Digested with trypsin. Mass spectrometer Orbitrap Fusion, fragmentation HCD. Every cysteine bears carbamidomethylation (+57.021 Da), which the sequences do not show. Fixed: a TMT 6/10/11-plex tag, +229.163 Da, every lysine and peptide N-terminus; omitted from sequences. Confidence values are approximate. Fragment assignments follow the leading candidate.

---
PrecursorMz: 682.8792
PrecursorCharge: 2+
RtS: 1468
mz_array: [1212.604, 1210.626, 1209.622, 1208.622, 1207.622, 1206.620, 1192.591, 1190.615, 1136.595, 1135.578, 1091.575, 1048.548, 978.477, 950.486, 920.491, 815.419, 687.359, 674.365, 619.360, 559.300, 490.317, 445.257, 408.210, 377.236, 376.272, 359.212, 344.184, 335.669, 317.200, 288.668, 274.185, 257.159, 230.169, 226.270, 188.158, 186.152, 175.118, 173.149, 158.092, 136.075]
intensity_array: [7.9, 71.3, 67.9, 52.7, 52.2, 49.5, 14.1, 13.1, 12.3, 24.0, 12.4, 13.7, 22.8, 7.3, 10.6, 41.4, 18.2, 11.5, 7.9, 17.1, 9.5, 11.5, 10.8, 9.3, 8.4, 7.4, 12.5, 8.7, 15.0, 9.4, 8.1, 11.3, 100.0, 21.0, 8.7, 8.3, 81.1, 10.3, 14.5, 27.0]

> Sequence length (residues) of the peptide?
9 residues in total.

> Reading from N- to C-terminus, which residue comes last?
R, that is, arginine.

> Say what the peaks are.
230.169 (tag ion), 175.118 (y1), 815.419 (b5), 136.075 (immonium Y), 978.477 (b6), 687.359 (b4), 559.300 (b3), 317.200 (b1), 158.092 (y1-NH3), 1048.548 (y8), 674.365 (precursor-NH3^2), 445.257 (b2), 257.159 (y2-NH3), 920.491 (y7), 274.185 (y2), 950.486 (a6)

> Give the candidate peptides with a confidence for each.
SQNQQYLVR (confidence 99%)